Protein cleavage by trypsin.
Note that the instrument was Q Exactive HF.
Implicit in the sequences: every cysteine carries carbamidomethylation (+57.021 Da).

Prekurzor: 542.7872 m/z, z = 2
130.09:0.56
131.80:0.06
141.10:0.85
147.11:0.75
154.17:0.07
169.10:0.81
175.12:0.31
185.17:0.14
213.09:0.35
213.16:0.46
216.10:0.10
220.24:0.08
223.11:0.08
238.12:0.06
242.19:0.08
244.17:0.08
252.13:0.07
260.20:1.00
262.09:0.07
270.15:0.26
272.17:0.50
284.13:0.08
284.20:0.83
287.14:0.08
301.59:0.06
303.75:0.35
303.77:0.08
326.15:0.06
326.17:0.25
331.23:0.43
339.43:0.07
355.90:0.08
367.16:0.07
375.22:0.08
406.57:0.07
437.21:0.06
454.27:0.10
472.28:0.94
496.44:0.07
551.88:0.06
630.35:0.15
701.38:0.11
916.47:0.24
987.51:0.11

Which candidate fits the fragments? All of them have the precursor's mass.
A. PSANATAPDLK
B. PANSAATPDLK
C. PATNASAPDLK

Which one? C, PATNASAPDLK. Matches among the b and y ions: 5 for A, 7 for B and 10 for C.

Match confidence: confident
Peak annotations: [(130.09, "y1-NH3"), (141.10, "a2"), (147.11, "y1"), (169.10, "b2"), (213.09, "internal PD"), (216.10, "internal TN"), (242.19, "y2-H2O"), (252.13, "b3-H2O"), (260.20, "y2"), (270.15, "b3"), (284.13, "internal APD"), (287.14, "internal ATN"), (326.17, "internal PDL"), (367.16, "b4-NH3"), (375.22, "y3"), (437.21, "b5-H2O"), (454.27, "y4-H2O"), (472.28, "y4"), (630.35, "y6"), (701.38, "y7"), (916.47, "y9"), (987.51, "y10")]